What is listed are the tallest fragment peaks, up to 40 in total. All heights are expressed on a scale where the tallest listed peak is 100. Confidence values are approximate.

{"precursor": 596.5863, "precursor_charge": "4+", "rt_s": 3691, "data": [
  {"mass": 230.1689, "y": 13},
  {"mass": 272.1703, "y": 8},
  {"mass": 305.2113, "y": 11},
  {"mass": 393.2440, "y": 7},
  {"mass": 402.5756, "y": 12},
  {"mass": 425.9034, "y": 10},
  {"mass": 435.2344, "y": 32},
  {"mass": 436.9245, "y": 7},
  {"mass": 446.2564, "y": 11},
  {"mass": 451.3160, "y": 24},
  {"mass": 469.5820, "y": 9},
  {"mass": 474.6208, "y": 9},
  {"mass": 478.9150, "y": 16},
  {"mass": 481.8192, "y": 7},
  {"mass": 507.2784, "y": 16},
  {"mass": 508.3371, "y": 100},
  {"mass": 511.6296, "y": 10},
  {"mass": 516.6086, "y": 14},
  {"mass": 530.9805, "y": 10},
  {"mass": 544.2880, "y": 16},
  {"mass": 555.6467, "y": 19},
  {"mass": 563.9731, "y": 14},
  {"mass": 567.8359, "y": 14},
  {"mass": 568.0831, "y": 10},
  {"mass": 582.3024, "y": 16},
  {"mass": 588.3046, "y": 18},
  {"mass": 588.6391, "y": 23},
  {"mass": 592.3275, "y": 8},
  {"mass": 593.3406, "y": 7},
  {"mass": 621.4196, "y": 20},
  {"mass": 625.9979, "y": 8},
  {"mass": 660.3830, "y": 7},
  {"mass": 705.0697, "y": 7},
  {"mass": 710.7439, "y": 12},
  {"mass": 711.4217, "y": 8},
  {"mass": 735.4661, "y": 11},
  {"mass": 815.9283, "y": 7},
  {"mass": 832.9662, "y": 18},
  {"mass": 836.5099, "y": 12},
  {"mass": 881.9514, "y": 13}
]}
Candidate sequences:
* [TMTpro]-RK[TMTpro]S[Phospho]NEMITNLGK[TMTpro]	firm, 98%
Chemical formula: C81[13C]21H179N22[15N]6O31PS
Monoisotopic mass: 2382.3276 Da
Mass error: -4.8 ppm
Share of listed intensity explained: 58%
Bonds covered: 7 of 11
Source protein: tRNA (guanine(27)-N(2))-dimethyltransferase (TRMT1L, Q7Z2T5)
Position in protein: 610-621
Stretches of unproven order: R1-E5
Peak identities: 305.2113: whole tag, 435.2344: b5 3+, 451.3160: y1, 478.9150: b6 3+, 481.8192: b3-H3PO4 2+, 508.3371: y2, 516.6086: b7 3+, 588.3046: b9 3+, 588.6391: b9 3+ iso1, 592.3275: parent-NH3 4+, 621.4196: y3, 625.9979: b10 3+, 735.4661: y4, 815.9283: b8-H2O 2+, 832.9662: b9-H3PO4 2+, 836.5099: y5, 881.9514: b9 2+

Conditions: Species in the dataset: Homo sapiens and Bos taurus. Conditions of this sample: strain: Expi293; material: cell line tryptic peptides; treatment: pooled quench conditions; extract: phosphopeptide enriched (Zr IMAC); pooled channels: Tris, hydroxylamine, methylamine quench. Enzymatic digestion was performed using trypsin. The instrument was Orbitrap Ascend, and the fragmentation method was HCD.